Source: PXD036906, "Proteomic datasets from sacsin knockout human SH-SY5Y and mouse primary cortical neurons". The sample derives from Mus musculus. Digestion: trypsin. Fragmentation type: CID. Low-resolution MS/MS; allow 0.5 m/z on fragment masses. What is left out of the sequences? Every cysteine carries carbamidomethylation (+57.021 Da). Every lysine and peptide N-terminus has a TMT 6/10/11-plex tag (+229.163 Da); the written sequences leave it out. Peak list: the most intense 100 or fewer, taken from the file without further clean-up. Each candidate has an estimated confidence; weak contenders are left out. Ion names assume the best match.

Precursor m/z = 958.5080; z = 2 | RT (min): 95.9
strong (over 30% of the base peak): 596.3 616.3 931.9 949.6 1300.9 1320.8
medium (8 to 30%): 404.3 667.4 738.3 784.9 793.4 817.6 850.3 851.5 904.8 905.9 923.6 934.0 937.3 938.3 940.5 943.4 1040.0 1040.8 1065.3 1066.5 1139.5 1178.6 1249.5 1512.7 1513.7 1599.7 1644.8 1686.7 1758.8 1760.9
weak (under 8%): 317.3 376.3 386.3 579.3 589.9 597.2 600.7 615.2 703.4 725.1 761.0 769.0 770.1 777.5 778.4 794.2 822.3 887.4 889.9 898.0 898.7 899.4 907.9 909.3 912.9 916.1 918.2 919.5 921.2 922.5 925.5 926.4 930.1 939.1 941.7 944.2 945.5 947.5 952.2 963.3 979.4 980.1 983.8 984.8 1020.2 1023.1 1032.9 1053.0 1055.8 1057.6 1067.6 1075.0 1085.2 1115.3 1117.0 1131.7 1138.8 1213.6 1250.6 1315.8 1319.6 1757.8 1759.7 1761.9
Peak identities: y5 at 596.3; y6 at 667.4; y7 at 738.3; y9 at 979.4; y10 at 1066.5; y11 at 1213.6; y12 at 1300.9; y14 at 1512.7; y15 at 1599.7; b1 at 317.3; b2 at 404.3; b4 at 616.3; b5 at 703.4; b6 at 850.3; b7 at 937.3; b8 at 1065.3; b9 at 1178.6; b10 at 1249.5; b11 at 1320.8; b14 at 1644.8; y5-NH3 at 579.3; b7-H2O at 919.5; a2 at 376.3; a6 at 822.3; a7 at 909.3; p-H2O(2+) at 949.6; y5 M+1 at 597.2; b7 M+1 at 938.3; y10 M+1 at 1067.6; b10 M+1 at 1250.6
Likeliest peptide: SSPDSFSQLAAPLNPR (almost certain)
Calculated mass: 1915.0002 Da
Precursor error: +0.6 ppm
Explained intensity: 53%
Bond coverage: 11 of 15
Species: Mus musculus
Neutral mass: 1915.001 Da
Residues whose order the peaks leave open: P3-D4, P12-N14, P15-R16